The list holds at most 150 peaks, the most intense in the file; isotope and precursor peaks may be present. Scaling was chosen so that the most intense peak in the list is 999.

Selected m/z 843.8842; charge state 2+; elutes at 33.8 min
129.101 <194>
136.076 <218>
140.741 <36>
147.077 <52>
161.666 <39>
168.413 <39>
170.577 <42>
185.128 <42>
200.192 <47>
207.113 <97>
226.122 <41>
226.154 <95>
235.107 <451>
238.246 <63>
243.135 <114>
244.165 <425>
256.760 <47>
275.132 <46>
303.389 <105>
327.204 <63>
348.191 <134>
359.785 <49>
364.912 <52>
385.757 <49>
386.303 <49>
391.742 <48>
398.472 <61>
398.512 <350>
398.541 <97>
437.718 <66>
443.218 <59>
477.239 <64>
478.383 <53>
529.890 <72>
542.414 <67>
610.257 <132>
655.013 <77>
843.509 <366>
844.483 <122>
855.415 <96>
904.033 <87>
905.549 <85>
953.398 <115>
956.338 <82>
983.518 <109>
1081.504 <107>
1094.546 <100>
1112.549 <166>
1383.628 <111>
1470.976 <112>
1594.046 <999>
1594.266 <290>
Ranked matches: {"YALEEKDEVANT(+79.97)PK": "98%"}
Modifications: phosphorylation on T12 | Formula: C70H112N17O29P | Mass error: -0.7 ppm | Observed mass: 1685.754 Da
Fragment ions: 244.165 is y2; 610.257 is y5; 953.398 is y8; 1081.504 is y9; 235.107 is b2; 348.191 is b3; 477.239 is b4; 129.101 is y1-18; 226.154 is y2-18; 327.204 is y3-98; 855.415 is y8-98; 983.518 is y9-98; 1112.549 is y10-98; 207.113 is a2; 136.076 is Y immonium

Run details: The sample was sourced from Schistosoma mansoni. Sample details: material: esophageal fragment of adult worm; time: adult, 45 days after mouse infection. Cleaved with trypsin. Note that the instrument was Q Exactive HF.